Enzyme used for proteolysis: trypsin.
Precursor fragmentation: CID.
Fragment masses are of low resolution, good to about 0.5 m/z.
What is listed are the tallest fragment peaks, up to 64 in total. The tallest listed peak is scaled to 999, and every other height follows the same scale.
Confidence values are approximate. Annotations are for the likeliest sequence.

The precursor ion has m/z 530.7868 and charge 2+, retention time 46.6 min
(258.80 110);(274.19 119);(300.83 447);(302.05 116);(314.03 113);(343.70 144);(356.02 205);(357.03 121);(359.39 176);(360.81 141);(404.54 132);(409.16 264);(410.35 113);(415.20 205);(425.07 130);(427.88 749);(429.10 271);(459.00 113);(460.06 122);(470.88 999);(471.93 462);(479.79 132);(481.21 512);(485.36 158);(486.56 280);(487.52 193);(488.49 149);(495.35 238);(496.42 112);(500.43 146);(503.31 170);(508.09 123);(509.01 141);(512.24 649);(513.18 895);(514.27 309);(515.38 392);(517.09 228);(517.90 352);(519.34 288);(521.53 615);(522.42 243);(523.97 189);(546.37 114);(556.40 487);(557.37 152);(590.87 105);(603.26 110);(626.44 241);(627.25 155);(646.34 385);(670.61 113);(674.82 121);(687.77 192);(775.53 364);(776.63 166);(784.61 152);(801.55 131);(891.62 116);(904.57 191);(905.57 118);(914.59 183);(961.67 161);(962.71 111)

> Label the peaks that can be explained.
y3 +VIK = 359.39, y5 +GV = 515.38, y6 +M = 646.34, y7 +E = 775.53, y8 +E = 904.57, y9 +G = 961.67, y9^2+ = 481.21, b4 = 415.20, b5 +M = 546.37, b6 +G = 603.26, b8 +VV = 801.55, b9 +I = 914.59, prec-18^2+ = 521.53, y7 13C = 776.63, y8 13C = 905.57, y9 13C = 962.71

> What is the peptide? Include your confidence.
VGEEMGVVIK (confidence 0.99)

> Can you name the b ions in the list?
b4, b5, b6, b8 and b9.

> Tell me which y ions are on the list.
y3, y5, y6, y7, y8 and y9.